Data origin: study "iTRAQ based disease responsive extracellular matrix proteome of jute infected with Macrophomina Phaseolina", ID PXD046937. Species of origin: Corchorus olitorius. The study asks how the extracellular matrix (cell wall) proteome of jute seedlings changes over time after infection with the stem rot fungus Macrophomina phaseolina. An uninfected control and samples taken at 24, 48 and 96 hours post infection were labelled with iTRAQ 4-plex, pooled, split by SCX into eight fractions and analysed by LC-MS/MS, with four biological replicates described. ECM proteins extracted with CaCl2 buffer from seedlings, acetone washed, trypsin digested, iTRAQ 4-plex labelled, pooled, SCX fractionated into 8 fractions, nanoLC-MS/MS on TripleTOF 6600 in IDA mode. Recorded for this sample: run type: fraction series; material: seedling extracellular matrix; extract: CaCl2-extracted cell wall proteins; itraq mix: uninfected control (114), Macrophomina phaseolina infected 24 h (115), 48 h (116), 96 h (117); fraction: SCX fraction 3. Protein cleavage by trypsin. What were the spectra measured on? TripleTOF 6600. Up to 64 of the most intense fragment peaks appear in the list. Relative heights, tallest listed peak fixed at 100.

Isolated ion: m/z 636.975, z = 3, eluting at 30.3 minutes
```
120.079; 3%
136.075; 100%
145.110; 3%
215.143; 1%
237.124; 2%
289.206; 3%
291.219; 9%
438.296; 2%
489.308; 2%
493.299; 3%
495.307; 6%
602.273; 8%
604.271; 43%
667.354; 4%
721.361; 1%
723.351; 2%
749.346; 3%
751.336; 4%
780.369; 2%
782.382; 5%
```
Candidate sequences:
* (itraq4)-ENTDFLTYNGDGFK(itraq4) 90%
Elemental formula: C80[13C]6H125N19[15N]2O28; Bond coverage: 5 of 13; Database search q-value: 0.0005; Organism: Corchorus olitorius; Neutral mass: 1907.903 Da; Order not fixed by the main ion series: E1-D4, L6-N9, G10-D11, G12-F13
Peak identities:
y1: 291.219
y3: 495.307
y5: 667.354
b4: 604.271
b5: 751.336
imm. F: 120.079
imm. Y: 136.075
cleaved tag: 145.110